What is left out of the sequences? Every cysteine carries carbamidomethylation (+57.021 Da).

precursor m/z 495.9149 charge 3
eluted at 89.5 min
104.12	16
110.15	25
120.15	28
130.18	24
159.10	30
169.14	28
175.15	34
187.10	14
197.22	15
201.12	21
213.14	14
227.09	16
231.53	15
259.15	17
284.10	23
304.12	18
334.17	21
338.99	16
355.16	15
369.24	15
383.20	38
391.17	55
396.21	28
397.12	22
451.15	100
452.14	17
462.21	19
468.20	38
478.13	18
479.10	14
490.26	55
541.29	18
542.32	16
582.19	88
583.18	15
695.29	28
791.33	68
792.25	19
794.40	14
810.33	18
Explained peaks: 175.15 y_1 | 304.12 y_2 | 451.15 y_3 | 582.19 y_4 | 695.29 y_5 | 810.33 y_6 | 197.22 b_2 | 334.17 b_3 | 391.17 b_4 | 490.26 b_5 | 791.33 b_7 | 396.21 b_7^2 | 169.14 a_2 | 462.21 a_5 | 104.12 Imm-M | 110.15 Imm-H | 120.15 Imm-F | 159.10 Imm-W | 452.14 y_3 isotope | 583.18 y_4 isotope | 792.25 b_7 isotope
Sequence: (+26.02)-LGHGVWDLMFER [probable]
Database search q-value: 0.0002

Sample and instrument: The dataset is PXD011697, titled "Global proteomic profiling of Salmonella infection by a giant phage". Origin (species): Salmonella phage SPN3US. Recorded for this sample: material: cells; medium: M9CA medium with glucose. Digestion: trypsin. Measured on Orbitrap Fusion Lumos. Fragment m/z values are accurate only to about 0.5.